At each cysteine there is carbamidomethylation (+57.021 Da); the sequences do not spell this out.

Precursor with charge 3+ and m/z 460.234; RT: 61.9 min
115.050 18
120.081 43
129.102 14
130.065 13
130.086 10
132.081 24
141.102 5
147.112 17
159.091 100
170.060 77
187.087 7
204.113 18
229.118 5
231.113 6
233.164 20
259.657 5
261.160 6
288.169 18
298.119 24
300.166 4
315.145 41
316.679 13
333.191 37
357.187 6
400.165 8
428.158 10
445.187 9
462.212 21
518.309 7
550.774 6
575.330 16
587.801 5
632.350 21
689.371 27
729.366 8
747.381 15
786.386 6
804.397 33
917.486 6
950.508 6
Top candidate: WQFLDGGK[GG]WK (very high)
Modifications: a diglycine remnant of ubiquitin on K8
Chemical formula: C66H91N17O16
Calculated mass: 1377.6830 Da
Matched intensity: 71%
Backbone bonds with an ion: 8 of 9
Species: Mus musculus
Assigned peaks: 147.112 [y1]; 333.191 [y2]; 575.330 [y3]; 288.169 [y3++]; 632.350 [y4]; 316.679 [y4++]; 689.371 [y5]; 804.397 [y6]; 917.486 [y7]; 315.145 [b2]; 462.212 [b3]; 129.102 [y1-H2O]; 130.086 [y1-NH3]; 786.386 [y6-H2O]; 587.801 [y9-H2O++]; 298.119 [b2-NH3]; 445.187 [b3-NH3]; 115.050 [int(GG)]; 229.118 [int(LD)]; 233.164 [int(FL-CO)]; 261.160 [int(FL)]; 300.166 [int(GK[GG])]; 357.187 [int(GGK[GG])]; 120.081 [imm(F)]; 159.091 [imm(W)]

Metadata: This sample is of Mus musculus origin. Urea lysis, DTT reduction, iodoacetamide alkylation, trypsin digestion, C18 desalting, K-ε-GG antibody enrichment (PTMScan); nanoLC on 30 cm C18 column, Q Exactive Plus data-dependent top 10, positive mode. Sample details: material: macrophages; treatment: interleukin-4; extract: K-ε-GG ubiquitin remnant peptide enrichment. The enzyme used for digestion was trypsin. Precursors were fragmented using HCD.